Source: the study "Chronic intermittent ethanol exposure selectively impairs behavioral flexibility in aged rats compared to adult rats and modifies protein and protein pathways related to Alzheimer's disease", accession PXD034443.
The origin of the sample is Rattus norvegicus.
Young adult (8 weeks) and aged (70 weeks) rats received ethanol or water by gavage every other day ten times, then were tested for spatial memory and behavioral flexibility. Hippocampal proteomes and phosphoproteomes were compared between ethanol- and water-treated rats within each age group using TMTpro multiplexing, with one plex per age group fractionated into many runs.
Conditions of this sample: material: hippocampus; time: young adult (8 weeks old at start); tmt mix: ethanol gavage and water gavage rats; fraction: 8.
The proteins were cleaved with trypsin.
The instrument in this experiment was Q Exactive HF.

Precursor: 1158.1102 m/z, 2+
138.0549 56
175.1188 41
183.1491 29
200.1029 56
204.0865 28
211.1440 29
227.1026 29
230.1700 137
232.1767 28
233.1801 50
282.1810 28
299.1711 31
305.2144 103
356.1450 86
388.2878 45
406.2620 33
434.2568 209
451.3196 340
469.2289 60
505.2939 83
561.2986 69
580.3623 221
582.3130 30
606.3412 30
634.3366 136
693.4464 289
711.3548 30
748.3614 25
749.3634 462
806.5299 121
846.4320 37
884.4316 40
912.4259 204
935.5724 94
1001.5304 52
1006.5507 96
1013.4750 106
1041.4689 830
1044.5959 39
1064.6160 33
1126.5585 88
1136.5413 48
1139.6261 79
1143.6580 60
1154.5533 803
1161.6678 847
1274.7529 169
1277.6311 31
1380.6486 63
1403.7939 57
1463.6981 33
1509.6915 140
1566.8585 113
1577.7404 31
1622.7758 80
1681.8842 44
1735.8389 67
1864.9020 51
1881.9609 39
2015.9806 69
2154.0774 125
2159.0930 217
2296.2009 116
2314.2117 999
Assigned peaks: [(451.32, "y1 +K(tmtpro)"), (580.36, "y2 +E"), (693.45, "y3 +L"), (806.53, "y4 +I"), (935.57, "y5 +E"), (1064.62, "y6 +E"), (1161.67, "y7 +P"), (1274.75, "y8 +L"), (1403.79, "y9 +E"), (1566.86, "y10 +Y"), (1681.88, "y11 +D"), (1881.96, "y13 +AE"), (434.26, "b1 +(tmtpro)-E"), (505.29, "b2 +A"), (634.34, "b3 +E"), (749.36, "b4 +D"), (912.43, "b5 +Y"), (1041.47, "b6 +E"), (1154.55, "b7 +L"), (1380.65, "b9 +PE"), (1509.69, "b10 +E"), (1622.78, "b11 +I"), (1864.90, "b13 +LE"), (1143.66, "y7-18"), (1136.54, "b7-18"), (406.26, "a1"), (606.34, "a3"), (884.43, "a5"), (1013.48, "a6"), (1126.56, "a7"), (183.15, "internal LP-28"), (211.14, "internal LP"), (227.10, "internal PE"), (356.15, "internal PEE"), (469.23, "internal ELPE"), (582.31, "internal PEEIL"), (711.35, "internal PEEILE"), (305.21, "cleaved tag")]
ID: (tmtpro)-EAEDYELPEEILEK(tmtpro), probability 99%
Molecular formula: C91[13C]14H165N17[15N]4O36
Precursor mass error: -0.8 ppm
Explained intensity: 71%
Cleavages seen: 13 of 13
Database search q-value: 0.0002
Source protein: Disks large-associated protein 3 (Dlgap3, P97838)
Location: 817-830
Taxon: Rattus norvegicus
Neutral mass: 2314.206 Da